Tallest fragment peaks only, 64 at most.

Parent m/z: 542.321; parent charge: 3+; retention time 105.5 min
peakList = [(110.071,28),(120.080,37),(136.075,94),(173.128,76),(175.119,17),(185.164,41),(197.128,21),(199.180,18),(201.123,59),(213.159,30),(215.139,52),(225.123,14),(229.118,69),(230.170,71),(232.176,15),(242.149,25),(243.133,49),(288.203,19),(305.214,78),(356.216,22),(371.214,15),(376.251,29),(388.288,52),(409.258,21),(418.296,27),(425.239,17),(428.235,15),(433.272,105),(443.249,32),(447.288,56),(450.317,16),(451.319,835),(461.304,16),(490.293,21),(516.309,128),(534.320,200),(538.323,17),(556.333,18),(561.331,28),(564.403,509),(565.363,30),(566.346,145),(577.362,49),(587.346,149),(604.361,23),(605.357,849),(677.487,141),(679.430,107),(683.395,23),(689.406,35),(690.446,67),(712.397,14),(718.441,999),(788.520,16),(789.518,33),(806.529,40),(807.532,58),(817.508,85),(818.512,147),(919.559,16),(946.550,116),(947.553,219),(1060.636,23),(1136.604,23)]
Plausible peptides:
- TVLELQYVLDK[TMTpro] (almost certain, 99%)
Elemental formula: C69[13C]7H126N14[15N]2O22
Theoretical neutral mass: 1623.9408 Da
Bonds covered: 6 of 10
Protein's organism: Mus musculus
Measured neutral mass: 1623.941 Da
Residues the ladder does not order: T1-V2, L3-E4, Q6-V8
Assigned peaks: 136.075 immonium Y | 173.128 a2 | 201.123 b2 | 305.214 cleaved tag | 356.216 int(LEL) | 425.239 b4-H2O | 443.249 b4 | 451.319 y1 | 538.323 b5-H2O | 556.333 b5 | 566.346 y2 | 679.430 y3

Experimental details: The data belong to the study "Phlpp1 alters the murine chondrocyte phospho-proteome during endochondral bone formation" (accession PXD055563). The sample was taken from Mus musculus. Sample details: material: chondrocytes; extract: total protein (unenriched); fraction: 02. The proteins were cleaved with trypsin. The experiment used Orbitrap Fusion Lumos as its mass spectrometer.